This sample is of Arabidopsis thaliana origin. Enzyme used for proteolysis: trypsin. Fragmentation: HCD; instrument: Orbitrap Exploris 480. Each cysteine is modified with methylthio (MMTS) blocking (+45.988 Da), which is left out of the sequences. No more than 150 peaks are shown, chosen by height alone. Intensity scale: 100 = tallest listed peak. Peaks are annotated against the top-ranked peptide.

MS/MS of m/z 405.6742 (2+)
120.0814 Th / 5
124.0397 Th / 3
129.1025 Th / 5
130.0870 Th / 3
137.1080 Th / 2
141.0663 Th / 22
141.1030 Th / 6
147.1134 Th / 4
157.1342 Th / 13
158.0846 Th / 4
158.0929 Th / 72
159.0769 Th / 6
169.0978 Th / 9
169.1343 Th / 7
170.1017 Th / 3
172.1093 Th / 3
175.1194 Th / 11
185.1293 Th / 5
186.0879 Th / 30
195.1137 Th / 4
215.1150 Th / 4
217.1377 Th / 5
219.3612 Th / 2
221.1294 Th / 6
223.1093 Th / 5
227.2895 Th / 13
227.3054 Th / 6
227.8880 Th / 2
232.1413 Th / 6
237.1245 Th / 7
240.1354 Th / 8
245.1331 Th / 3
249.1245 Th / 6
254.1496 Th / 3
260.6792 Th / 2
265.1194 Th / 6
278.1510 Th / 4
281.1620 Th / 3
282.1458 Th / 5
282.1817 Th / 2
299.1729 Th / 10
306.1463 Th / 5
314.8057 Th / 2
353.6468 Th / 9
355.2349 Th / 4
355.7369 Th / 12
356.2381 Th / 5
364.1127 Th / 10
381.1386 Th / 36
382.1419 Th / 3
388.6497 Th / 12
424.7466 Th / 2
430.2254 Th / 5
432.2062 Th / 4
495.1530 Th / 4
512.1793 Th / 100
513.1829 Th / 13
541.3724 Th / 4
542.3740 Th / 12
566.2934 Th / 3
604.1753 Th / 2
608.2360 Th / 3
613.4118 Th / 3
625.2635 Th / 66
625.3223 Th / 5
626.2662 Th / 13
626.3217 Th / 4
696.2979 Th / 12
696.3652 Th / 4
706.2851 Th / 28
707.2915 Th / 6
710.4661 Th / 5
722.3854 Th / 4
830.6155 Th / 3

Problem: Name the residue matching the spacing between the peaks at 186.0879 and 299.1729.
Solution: Gap of 113.0850 observed, consistent with residue mass 113.0841 for leucine or isoleucine (L/I).

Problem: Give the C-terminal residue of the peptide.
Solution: Arginine, written R.

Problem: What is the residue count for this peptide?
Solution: The peptide has 7 residues.

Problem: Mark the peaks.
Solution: 175.12 y1 +R, 232.14 y2 +G, 381.14 y3 +C, 512.18 y4 +M, 625.26 y5 +L, 696.30 y6 +A, 186.09 b2 +NA, 299.17 b3 +L, 215.12 y2-NH3, 364.11 y3-NH3, 495.15 y4-NH3, 608.24 y5-NH3, 281.16 b3-H2O, 282.15 b3-NH3, 158.09 a2, 157.13 int(AL-CO), 185.13 int(AL), 217.14 int(LM-CO), 245.13 int(LM), 382.14 y3 isotope, 513.18 y4 isotope, 626.27 y5 isotope

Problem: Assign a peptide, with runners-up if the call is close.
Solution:
* NALMCGR (very strong)

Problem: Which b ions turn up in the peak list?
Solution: b2 and b3.

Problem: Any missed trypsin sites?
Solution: There are none.

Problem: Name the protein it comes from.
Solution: At4g22010 (SKS4, O65449), residues 526 to 532; it is shared, with other genes numbering 1.

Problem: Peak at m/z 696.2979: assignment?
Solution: m/z 696.2979: y6, the last 6 residues (ALMCGR), charge 1+.